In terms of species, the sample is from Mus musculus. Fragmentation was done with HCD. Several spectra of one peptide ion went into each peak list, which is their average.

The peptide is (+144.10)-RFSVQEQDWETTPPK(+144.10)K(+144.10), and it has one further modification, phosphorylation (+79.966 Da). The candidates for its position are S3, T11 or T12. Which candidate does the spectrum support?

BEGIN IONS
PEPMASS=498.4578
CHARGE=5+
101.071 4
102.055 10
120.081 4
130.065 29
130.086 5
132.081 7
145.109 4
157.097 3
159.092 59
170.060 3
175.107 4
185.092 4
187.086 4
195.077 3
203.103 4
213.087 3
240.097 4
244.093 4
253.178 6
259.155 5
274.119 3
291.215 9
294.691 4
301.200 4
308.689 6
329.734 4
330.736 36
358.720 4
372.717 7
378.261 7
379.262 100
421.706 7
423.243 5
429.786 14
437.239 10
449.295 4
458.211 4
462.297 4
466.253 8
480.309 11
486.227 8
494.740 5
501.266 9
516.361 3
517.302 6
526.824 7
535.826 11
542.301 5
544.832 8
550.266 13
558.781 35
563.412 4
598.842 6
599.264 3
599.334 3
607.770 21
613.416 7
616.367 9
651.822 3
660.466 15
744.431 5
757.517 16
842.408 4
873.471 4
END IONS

The fragment evidence, y6++ at 480.309, y7++ at 544.832 and b8++ at 607.770, agrees with S3 but not with T11. For y5++ at 429.786, y6++ at 480.309 and b8++ at 607.770, S3 gives a match and placement on T12 gives none. The site is S3, that is, (+144.10)-RFS(+79.97)VQEQDWETTPPK(+144.10)K(+144.10).

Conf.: 99%
Labelled peaks: 379.262 y4++, 159.092 Imm-W, 330.736 y3++, 558.781 b8-H3PO4++, 607.770 b8++, 757.517 y4, 660.466 y3, 429.786 y5++, 535.826 y7-H2O++, 480.309 y6++, 102.055 Imm-E, 437.239 b6-H3PO4++, 291.215 y1, 501.266 b7-H3PO4++, 616.367 b4-H3PO4, 544.832 y7++, 486.227 b6++, 372.717 b5-H3PO4++, 421.706 b5++, 517.302 b3-H3PO4, 253.178 y4+++, 308.689 b4-H3PO4++, 259.155 b3-H3PO4++, 744.431 b5-H3PO4, 175.107 internal-TT-CO, 185.092 internal-TT-H2O, 101.071 Imm-Q, 244.093 internal-QD, 145.109 whole tag, 563.412 y2, 842.408 b5, 203.103 internal-TT, 120.081 Imm-F, 873.471 b6-H3PO4, 651.822 b9-H3PO4++